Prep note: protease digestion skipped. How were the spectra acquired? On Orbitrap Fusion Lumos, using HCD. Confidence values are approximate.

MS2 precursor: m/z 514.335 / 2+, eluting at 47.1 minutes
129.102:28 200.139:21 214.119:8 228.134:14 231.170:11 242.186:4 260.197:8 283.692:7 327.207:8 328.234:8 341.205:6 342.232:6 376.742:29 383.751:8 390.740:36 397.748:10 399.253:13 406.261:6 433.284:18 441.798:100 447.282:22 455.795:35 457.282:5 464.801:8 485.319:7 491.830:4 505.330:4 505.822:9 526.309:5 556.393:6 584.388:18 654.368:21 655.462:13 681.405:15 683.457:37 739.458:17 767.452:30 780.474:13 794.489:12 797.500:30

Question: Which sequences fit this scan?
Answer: RLSKVVNIV
Match probability: 99%

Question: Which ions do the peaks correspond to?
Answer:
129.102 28 unassigned
200.139 21 unassigned
214.119 8 unassigned
228.134 14 unassigned
231.170 11 y2+
242.186 4 unassigned
260.197 8 unassigned
283.692 7 b5-H2O++
327.207 8 unassigned
328.234 8 unassigned
341.205 6 unassigned
342.232 6 b6++
376.742 29 unassigned
383.751 8 unassigned
390.740 36 b7-NH3++
397.748 10 unassigned
399.253 13 b7++
406.261 6 unassigned
433.284 18 unassigned
441.798 100 unassigned
447.282 22 b8-NH3++
455.795 35 b8++
457.282 5 unassigned
464.801 8 unassigned
485.319 7 b4+
491.830 4 unassigned
505.330 4 parent-H2O++
505.822 9 parent-NH3++
526.309 5 unassigned
556.393 6 a5+
584.388 18 b5+
654.368 21 unassigned
655.462 13 a6+
681.405 15 unassigned
683.457 37 b6+
739.458 17 unassigned
767.452 30 unassigned
780.474 13 b7-NH3+
794.489 12 unassigned
797.500 30 b7+

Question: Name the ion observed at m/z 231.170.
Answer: m/z 231.170 is assigned as y2+, that is, the last 2 residues (IV), charge 1+.

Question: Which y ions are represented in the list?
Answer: y2.